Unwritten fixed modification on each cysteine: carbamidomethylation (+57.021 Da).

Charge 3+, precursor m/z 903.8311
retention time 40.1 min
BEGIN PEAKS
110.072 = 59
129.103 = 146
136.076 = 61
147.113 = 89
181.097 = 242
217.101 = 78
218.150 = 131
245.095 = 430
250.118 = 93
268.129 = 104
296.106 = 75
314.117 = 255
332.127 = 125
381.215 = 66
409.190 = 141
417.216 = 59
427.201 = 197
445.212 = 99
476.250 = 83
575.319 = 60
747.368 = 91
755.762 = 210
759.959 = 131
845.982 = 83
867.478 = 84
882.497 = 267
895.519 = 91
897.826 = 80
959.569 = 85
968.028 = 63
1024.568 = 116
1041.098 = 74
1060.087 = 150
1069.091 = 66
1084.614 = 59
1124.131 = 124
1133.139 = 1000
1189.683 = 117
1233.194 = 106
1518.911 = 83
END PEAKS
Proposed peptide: M(+15.99)PSLPSYKVGDKIATRKAYGQALAK (confidence 90%)
Modified residues: oxidation on M1
Formula: C121H201N33O35S
Calculated mass: 2708.4684 Da
Explained intensity: 80%
Protein: Transketolase (TKT, P29401)
Taxon: Homo sapiens
Measured neutral mass: 2708.471 Da
Residues the ladder does not order: M1-P2, G10-D11, K12-L23
Identified fragments:
* 147.11 = y1
* 218.15 = y2
* 1518.91 = y14
* 759.96 = y14²⁺
* 845.98 = y16²⁺
* 895.52 = y17²⁺
* 959.57 = y18²⁺
* 1041.10 = y19²⁺
* 1084.61 = y20²⁺
* 1133.14 = y21²⁺
* 1189.68 = y22²⁺
* 1233.19 = y23²⁺
* 245.10 = b2
* 332.13 = b3
* 445.21 = b4
* 129.10 = y1-H2O
* 1124.13 = y21-H2O²⁺
* 181.10 = b2-CH4SO
* 268.13 = b3-CH4SO
* 314.12 = b3-H2O
* 381.22 = b4-CH4SO
* 427.20 = b4-H2O
* 217.10 = a2
* 417.22 = a4
* 882.50 = precursor-CH4SO³⁺
* 897.83 = precursor-H2O³⁺
* 476.25 = int. PSYK
* 575.32 = int. PSYKV
* 136.08 = imm. Y

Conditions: Species: Homo sapiens. Conditions of this sample: strain: DG75; material: Burkitt lymphoma cells; extract: phosphotyrosine enrichment; method: Q Exactive LC-MS/MS. Peptides were produced with trypsin as the protease. Tandem mass spectra were obtained by HCD.